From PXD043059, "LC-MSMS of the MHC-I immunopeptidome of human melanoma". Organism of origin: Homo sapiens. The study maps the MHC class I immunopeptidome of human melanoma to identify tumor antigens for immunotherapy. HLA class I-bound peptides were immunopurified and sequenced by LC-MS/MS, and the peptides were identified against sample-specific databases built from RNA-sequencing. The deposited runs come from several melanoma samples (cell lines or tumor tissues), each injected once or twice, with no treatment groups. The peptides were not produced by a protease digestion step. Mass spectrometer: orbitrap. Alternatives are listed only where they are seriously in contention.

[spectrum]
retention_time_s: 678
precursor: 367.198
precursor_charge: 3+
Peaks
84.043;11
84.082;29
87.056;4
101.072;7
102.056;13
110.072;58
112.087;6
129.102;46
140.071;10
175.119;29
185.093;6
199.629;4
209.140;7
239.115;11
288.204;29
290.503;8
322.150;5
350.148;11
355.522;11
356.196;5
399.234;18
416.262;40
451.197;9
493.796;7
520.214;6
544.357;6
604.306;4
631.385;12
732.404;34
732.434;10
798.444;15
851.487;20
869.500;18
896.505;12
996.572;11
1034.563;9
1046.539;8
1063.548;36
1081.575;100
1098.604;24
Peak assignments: [(175.12, "y1 +R"), (288.20, "y2 +L"), (416.26, "y3 +Q"), (544.36, "y4 +K"), (631.39, "y5 +S"), (732.43, "y6 +T"), (869.50, "y7 +H"), (290.50, "y7 3+"), (399.23, "y3-NH3"), (851.49, "y7-H2O"), (350.15, "b3-H2O"), (451.20, "b4-H2O"), (102.06, "a1"), (84.04, "imm. E-H2O"), (84.08, "imm. K-NH3"), (101.07, "imm. Q"), (110.07, "imm. H"), (112.09, "imm. R-NH3")]
Sequences that fit:
1. ETHTSKQLR	0.90
Mods: none; Calculated mass: 1098.5782 Da; Intensity explained: 47%; From protein: HEAT repeat-containing protein 1 (HEATR1, Q9H583); Location: 1503-1511; Taxon: Homo sapiens; Neutral mass: 1098.572 Da; Order not shown by the fragments: E1-T2